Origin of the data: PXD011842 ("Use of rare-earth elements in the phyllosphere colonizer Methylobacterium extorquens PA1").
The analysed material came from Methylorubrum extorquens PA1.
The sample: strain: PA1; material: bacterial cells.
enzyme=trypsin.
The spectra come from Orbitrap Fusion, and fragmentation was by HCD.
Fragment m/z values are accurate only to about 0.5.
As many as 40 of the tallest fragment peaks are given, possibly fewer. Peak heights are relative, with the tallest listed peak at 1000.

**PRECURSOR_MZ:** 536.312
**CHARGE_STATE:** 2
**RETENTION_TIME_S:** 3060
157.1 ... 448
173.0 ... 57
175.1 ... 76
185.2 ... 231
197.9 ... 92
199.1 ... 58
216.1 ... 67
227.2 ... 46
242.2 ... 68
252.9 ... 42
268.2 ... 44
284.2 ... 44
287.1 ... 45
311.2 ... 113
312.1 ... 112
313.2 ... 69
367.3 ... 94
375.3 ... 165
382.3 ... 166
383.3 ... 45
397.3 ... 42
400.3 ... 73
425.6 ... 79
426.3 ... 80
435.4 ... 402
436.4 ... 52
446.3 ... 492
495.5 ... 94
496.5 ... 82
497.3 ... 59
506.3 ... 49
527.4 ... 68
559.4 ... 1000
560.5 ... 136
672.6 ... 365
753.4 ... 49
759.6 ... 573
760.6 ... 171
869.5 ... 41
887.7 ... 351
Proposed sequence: ALQSILAAER, 99%
Mods: none
Monoisotopic mass: 1070.6084 Da
Backbone bonds with an ion: 7 of 9
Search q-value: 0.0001
Taxon: Methylorubrum extorquens
Neutral mass: 1070.609 Da
Order taken from the database: A1-L2, A8-E9
Labelled peaks:
- 175.1: y(1) +R
- 375.3: y(3) +AE
- 446.3: y(4) +A
- 559.4: y(5) +L
- 672.6: y(6) +I
- 759.6: y(7) +S
- 887.7: y(8) +Q
- 185.2: b(2) +AL
- 313.2: b(3) +Q
- 400.3: b(4) +S
- 435.4: y(8)-18(2+)
- 382.3: b(4)-18
- 495.5: b(5)-18
- 157.1: a(2) or y(1)-18
- 527.4: p-18(2+)
- 560.5: y(5) M+1
- 760.6: y(7) M+1